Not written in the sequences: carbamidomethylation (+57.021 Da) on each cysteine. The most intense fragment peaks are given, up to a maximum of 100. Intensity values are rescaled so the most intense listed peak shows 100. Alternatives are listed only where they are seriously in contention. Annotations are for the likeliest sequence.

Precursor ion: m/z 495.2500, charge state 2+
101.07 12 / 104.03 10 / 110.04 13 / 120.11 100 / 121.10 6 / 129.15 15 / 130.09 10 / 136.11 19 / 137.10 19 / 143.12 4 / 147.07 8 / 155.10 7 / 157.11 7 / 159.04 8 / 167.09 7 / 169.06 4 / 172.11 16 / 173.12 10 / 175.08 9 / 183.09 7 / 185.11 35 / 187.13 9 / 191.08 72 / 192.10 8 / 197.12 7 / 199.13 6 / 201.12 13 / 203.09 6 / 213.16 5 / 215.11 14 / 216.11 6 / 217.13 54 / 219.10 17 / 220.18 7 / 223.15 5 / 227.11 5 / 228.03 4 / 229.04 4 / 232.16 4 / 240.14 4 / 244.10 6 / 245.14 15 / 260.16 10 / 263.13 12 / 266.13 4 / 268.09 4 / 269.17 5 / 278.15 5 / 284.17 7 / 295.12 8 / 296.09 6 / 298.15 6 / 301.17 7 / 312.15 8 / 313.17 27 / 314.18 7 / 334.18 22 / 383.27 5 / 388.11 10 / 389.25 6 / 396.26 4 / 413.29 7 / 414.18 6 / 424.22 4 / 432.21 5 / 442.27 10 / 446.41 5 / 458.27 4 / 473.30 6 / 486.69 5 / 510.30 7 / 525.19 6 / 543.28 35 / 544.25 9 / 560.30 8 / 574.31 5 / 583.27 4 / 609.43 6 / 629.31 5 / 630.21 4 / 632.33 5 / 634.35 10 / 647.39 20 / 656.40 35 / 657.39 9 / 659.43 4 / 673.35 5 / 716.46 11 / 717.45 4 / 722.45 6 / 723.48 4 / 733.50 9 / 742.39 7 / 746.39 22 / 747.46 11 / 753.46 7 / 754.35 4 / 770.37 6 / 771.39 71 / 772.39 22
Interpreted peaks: 185.11 y1 +R(+10.01), 313.17 y2 +Q, 442.27 y3 +E, 543.28 y4 +T, 656.40 y5 +L, 771.39 y6 +D, 219.10 b2 +AF, 334.18 b3 +D, 167.09 y1-H2O, 295.12 y2-H2O, 424.22 y3-H2O, 753.46 y6-H2O, 201.12 b2-H2O, 191.08 a2, 120.11 Imm-F, 544.25 y4+i, 657.39 y5+i, 772.39 y6+i
Sequence: AFDLTEQR(+10.01) [confident]
Calculated mass: 988.4853 Da | Error: +0.1 ppm | Protein: Serine/threonine-protein kinase tousled-like 2 (TLK2, Q86UE8) | Residues: 479-486 | Taxon: Homo sapiens | Order taken from the database: A1-F2

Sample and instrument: The sample comes from Homo sapiens. Instrument of acquisition: Orbitrap Fusion. Fragment masses are of low resolution, good to about 0.5 m/z.